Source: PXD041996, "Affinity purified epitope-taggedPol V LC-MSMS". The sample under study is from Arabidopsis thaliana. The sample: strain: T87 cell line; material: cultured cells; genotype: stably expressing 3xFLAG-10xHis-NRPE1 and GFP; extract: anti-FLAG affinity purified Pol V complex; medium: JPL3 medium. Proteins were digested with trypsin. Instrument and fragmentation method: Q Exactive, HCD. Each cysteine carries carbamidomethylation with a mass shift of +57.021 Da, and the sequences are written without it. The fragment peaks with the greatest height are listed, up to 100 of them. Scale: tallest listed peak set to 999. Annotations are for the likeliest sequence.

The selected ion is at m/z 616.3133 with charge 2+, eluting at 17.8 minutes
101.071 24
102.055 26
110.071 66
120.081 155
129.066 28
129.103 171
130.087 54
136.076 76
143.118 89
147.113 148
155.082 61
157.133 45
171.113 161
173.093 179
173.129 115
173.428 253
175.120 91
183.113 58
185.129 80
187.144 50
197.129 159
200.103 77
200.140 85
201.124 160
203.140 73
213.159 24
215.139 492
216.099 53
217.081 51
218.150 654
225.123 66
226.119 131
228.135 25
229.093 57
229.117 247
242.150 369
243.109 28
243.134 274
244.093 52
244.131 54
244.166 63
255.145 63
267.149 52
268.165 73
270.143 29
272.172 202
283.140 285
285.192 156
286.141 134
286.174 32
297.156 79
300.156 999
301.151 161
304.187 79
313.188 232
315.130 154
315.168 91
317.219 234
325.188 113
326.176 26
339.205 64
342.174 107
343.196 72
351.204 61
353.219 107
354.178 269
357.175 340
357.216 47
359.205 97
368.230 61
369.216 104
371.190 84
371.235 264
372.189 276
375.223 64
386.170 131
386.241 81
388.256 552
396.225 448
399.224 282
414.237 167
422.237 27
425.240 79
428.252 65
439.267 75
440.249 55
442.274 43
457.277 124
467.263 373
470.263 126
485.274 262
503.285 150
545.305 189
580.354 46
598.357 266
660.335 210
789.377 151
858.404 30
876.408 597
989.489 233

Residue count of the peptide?
11 amino acid residues.

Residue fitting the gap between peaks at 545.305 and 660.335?
A gap of 115.030 fits aspartate (D), residue mass 115.027.

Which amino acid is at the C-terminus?
The residue is arginine (R).

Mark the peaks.
y1 +R (175.120), y2 +P (272.172), y3 +S (359.205), y5 +SV (545.305), y6 +D (660.335), y7 +E (789.377), y8 +S (876.408), y9 +I (989.489), b2 +EL (243.134), y2-NH3 (255.145), y3-NH3 (342.174), y8-H2O (858.404), b2-H2O (225.123), b4-H2O (425.240), a1 (102.055), a2 (215.139)

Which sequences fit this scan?
ELISEDSVSPR, 99%

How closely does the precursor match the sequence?
The error is +2.3 ppm, given a calculated m/z of 616.3119.

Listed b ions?
b2.